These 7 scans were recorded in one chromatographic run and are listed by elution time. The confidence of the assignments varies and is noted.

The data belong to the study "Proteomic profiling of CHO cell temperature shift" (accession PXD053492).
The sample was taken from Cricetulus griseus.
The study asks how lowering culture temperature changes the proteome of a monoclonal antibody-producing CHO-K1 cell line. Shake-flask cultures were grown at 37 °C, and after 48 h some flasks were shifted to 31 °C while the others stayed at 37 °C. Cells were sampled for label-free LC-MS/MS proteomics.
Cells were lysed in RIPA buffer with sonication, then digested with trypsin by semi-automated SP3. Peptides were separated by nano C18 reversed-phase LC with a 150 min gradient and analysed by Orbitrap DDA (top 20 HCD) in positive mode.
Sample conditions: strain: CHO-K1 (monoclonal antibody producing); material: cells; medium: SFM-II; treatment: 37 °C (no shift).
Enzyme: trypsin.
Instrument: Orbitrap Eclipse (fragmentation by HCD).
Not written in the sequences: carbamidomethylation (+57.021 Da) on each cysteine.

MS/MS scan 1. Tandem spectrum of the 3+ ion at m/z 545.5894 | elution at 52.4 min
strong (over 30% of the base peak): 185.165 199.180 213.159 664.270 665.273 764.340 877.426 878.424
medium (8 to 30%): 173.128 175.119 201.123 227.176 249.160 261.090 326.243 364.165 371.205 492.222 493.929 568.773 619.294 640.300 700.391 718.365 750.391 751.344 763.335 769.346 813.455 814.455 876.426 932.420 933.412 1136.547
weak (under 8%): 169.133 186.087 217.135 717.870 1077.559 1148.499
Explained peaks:
* 199.180 = a2
* 640.300 = y6
* 769.346 = y7
* 227.176 = b2
* 932.420 = y8
* 751.344 = y7-H2O
* 371.205 = y3
Proposed sequence: LLMENTYEGPDSHK with an M+1 precursor (90%)
Modified residues: none
Bonds covered: 5 of 13
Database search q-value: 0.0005

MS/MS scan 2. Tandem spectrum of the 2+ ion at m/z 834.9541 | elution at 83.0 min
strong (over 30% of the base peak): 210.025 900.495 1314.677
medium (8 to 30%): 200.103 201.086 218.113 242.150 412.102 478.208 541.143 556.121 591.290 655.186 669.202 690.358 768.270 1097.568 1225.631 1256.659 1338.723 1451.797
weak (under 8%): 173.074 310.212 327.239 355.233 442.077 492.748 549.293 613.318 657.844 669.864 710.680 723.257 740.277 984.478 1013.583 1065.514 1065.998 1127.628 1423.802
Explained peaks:
* 1314.677 = y13
* 242.150 = b3
* 1451.797 = b15
* 200.103 = y2-H2O
* 201.086 = y2-NH3
* 1338.723 = b14
* 218.113 = y2
* 1423.802 = a15
* 327.239 = a4
* 669.864 = b14²⁺
* 355.233 = b4
* 657.844 = y13²⁺
Proposed sequence: AGLLPSGPRPGYTAIQA (85%)
Modified residues: none
Bonds covered: 4 of 16
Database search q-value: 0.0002

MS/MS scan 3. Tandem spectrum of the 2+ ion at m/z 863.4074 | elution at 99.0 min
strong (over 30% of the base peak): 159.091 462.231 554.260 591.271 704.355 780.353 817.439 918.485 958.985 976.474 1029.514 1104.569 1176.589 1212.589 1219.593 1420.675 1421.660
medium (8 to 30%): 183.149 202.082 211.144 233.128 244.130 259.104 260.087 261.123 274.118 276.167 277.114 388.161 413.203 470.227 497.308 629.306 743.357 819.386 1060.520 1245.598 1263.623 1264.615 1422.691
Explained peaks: no assignments
Proposed sequence: unassigned

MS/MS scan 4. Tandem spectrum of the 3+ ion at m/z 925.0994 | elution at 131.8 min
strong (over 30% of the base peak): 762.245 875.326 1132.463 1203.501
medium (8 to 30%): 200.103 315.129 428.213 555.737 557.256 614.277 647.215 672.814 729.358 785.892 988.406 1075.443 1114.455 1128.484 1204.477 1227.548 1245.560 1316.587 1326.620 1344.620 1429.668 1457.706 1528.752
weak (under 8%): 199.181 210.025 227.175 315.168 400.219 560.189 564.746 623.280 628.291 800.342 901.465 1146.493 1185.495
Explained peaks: no assignments
Proposed sequence: no peptide assigned

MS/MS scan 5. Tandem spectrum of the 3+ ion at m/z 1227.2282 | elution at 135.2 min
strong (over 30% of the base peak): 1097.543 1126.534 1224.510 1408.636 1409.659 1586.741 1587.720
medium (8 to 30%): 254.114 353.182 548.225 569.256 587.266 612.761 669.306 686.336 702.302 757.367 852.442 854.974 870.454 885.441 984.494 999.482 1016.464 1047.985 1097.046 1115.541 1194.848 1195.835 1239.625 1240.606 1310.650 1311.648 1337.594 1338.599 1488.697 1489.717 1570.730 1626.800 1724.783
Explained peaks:
* 1224.510 = y10
* 1126.534 = y10-H3PO4
* 1586.741 = b13
* 1097.543 = b9-H2O
* 1408.636 = y12
* 587.266 = int PSSVTD
* 612.761 = y10²⁺
* 1115.541 = b9
* 1310.650 = y12-H3PO4
* 1311.648 = y12-H3PO4 M+1
* 1239.625 = y11-H3PO4
* 1489.717 = y26²⁺
* 1337.594 = y11
* 1016.464 = b8
* 702.302 = b6
* 669.306 = y11²⁺
* 548.225 = y4
Proposed sequence: TQEDDLKWVEENVPSSVTDVALPALLDS[Phospho]DEER (80%)

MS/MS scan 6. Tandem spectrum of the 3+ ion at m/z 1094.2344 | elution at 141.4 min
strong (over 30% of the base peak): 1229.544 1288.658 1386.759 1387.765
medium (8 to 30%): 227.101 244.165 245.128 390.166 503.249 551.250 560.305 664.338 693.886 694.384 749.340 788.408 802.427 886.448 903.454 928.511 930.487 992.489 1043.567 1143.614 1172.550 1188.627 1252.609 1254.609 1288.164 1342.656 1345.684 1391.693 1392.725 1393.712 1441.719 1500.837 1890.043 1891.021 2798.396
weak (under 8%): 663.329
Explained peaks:
* 1387.765 = y12 M+1
* 1386.759 = y12
* 390.166 = int PEY
* 244.165 = y2
* 1043.567 = y9
* 930.487 = y8
* 1392.725 = b15
* 802.427 = y7
* 693.886 = y12²⁺
* 551.250 = b6
* 503.249 = int LPEY
* 903.454 = b10-H2O
* 664.338 = b7
* 560.305 = y5
Proposed sequence: SAASYALGSISVGN[Deamidated]LPEYLPFVLQEITSQPK (70%) / SAASYALGSISVGNLPEYLPFVLQEITSQPK with an M+1 precursor (5%)

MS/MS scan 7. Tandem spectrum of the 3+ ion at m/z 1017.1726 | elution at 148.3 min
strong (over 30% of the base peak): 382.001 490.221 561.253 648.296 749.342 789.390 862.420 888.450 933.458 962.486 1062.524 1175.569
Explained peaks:
* 749.342 = y7
* 648.296 = y6
* 933.458 = y9
* 1062.524 = y10
* 888.450 = b8
* 862.420 = y8
* 490.221 = y4
* 789.390 = b7
* 561.253 = y5
* 1175.569 = y11
Proposed sequence: LLSAMCIVGEESILEEVLEALTSAGEER with an M+1 precursor (90%)
Modified residues: only the fixed ones
Bonds covered: 10 of 27
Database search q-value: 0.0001